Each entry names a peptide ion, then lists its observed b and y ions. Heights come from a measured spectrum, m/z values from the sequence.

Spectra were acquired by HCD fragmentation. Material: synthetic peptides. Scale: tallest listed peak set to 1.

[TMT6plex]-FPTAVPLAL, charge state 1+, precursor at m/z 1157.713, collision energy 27
* 377.2386 | 0.130 [b1]
* 413.2758 | 0.090 [y4]
* 512.3442 | 0.010 [y5]
* 575.3391 | 0.040 [b3]
* 646.3762 | 0.250 [b4]
* 745.4446 | 1.000 [b5]
* 781.4818 | 0.080 [y8]
* 842.4974 | 0.010 [b6]
* 955.5814 | 0.070 [b7]
* 1026.6185 | 0.110 [b8]

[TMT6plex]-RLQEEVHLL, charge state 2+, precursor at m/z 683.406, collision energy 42
* 132.1019 | 0.100 [y1]
* 245.1860 | 0.050 [y2]
* 378.7319 | 0.120 [b4^2]
* 382.2449 | 0.080 [y3]
* 386.2713 | 0.090 [b1]
* 443.2532 | 1.000 [b5^2]
* 492.7874 | 0.240 [b6^2]
* 499.3554 | 0.040 [b2]
* 561.3169 | 0.180 [b7^2]
* 627.4139 | 0.020 [b3]
* 756.4565 | 0.110 [b4]
* 885.4991 | 0.640 [b5]
* 984.5676 | 0.240 [b6]
* 1121.6265 | 0.020 [b7]

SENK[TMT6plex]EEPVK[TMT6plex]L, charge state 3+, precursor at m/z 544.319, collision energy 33
* 132.1019 | 0.020 [y1]
* 217.0819 | 0.190 [b2]
* 331.1248 | 0.030 [b3]
* 343.2441 | 0.260 [y4^2]
* 344.6950 | 0.130 [b4^2]
* 409.2163 | 0.070 [b5^2]
* 473.7376 | 0.050 [b6^2]
* 489.3598 | 0.330 [y2]
* 522.2640 | 0.010 [b7^2]
* 588.4282 | 0.110 [y3]
* 650.9156 | 0.040 [y7^2]
* 685.4810 | 1.000 [y4]
* 688.3827 | 0.080 [b4]
* 707.9371 | 0.060 [y8^2]
* 814.5236 | 0.060 [y5]
* 817.4253 | 0.060 [b5]
* 943.5662 | 0.040 [y6]
* 946.4679 | 0.140 [b6]

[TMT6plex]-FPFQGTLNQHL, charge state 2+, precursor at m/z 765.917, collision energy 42
* 269.1608 | 0.610 [y2]
* 377.2386 | 1.000 [b1]
* 474.2914 | 0.110 [b2]
* 511.2623 | 0.030 [y4]
* 621.3598 | 0.350 [b3]
* 749.4184 | 0.220 [b4]
* 782.4155 | 0.020 [y7]
* 806.4398 | 0.210 [b5]
* 907.4875 | 0.240 [b6]
* 1020.5716 | 0.070 [b7]
* 1134.6145 | 0.110 [b8]
* 1262.6731 | 0.020 [b9]